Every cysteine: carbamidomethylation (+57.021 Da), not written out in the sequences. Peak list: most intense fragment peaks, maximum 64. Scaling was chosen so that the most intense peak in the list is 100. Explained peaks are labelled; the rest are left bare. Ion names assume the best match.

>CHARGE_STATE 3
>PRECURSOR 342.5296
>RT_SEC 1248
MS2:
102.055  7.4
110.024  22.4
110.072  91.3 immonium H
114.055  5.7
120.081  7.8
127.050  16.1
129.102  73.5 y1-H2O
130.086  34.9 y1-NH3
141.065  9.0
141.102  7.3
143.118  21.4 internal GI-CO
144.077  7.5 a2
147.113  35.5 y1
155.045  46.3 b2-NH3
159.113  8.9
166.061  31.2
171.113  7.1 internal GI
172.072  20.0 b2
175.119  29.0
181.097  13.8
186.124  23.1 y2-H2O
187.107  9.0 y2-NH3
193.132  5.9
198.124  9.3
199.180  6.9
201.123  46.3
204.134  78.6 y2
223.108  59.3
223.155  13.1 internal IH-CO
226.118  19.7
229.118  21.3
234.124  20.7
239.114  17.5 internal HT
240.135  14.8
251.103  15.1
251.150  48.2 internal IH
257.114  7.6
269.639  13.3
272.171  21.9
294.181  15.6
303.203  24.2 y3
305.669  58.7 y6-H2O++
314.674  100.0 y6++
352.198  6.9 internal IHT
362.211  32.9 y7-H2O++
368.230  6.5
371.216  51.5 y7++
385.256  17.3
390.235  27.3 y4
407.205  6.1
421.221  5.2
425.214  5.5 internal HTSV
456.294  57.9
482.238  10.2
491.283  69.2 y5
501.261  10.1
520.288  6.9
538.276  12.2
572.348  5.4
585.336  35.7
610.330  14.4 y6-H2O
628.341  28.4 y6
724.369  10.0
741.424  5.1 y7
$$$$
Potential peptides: {"NGIIHTSVGK": 0.99}
Modifications: none
Molecular formula: C44H76N14O14
Bond coverage: 8 of 9
Measured neutral mass: 1024.567 Da
Order taken from the database: N1-G2

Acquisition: Proteolysis was carried out with trypsin. What were the spectra measured on? Q Exactive.